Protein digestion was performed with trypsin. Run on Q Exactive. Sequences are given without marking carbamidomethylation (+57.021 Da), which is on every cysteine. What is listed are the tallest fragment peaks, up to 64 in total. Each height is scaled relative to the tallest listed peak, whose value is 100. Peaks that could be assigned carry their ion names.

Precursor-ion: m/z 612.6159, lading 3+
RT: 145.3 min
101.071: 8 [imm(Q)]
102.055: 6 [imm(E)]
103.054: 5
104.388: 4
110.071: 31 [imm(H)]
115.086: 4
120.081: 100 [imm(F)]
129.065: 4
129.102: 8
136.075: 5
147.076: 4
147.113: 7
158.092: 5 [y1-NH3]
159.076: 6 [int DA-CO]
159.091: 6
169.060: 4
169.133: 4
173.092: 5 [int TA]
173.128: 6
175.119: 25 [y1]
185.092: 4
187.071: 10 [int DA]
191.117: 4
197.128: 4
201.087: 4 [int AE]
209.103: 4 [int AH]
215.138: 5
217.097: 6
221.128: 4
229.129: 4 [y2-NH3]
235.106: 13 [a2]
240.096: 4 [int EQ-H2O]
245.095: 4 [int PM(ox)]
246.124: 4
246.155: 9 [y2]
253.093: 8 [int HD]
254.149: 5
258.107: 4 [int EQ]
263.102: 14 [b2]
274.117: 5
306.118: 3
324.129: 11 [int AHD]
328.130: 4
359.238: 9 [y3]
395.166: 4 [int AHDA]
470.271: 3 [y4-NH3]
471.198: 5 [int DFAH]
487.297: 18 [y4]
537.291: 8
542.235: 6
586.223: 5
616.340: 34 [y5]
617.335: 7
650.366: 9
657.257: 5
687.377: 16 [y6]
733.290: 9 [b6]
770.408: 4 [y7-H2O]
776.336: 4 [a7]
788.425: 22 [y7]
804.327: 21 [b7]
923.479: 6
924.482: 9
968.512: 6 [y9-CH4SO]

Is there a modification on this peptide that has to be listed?
Yes, report oxidation on M9.

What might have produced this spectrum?
FDFAHDAPM(ox)TAEQIAR (99%)

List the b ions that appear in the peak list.
b2, b6 and b7.

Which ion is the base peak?
The ion observed at m/z 120.081 is imm(F). It represents the immonium ion of phenylalanine.